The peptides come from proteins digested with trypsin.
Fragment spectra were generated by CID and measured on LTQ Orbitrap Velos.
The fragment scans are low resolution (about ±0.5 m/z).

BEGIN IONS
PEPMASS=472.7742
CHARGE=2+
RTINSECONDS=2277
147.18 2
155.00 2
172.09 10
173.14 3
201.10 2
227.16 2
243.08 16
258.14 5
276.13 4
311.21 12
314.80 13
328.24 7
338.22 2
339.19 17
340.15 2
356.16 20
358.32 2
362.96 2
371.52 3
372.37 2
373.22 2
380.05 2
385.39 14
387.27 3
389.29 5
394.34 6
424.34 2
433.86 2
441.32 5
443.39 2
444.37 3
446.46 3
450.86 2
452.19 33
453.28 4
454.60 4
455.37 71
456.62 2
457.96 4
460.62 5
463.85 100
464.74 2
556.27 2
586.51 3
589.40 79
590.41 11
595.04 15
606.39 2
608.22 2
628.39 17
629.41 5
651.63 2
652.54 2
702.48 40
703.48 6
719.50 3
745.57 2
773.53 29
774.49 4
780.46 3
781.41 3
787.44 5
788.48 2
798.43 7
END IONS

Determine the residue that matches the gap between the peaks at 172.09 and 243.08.
The gap amounts to 70.99; the matching residue is alanine (A) at residue mass 71.04.

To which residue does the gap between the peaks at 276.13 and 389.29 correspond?
The two peaks differ by 113.16; this matches leucine or isoleucine (L/I), residue mass 113.08.

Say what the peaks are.
y1 at 147.18 | y2 at 276.13 | y3 at 389.29 | y5 at 589.40 | y6 at 702.48 | y7 at 773.53 | y7++ at 387.27 | y8++ at 444.37 | b2 at 172.09 | b3 at 243.08 | b4 at 356.16 | b6 at 556.27 | b8 at 798.43 | y2-H2O at 258.14 | b2-NH3 at 155.00 | b4-NH3 at 339.19 | b8-H2O at 780.46 | b8-NH3 at 781.41 | a4 at 328.24 | a5 at 441.32 | precursor-H2O++ at 463.85 | y5 M+1 at 590.41 | y6 M+1 at 703.48 | y7 M+1 at 774.49

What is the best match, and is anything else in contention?
GNALLSLEK - 0.99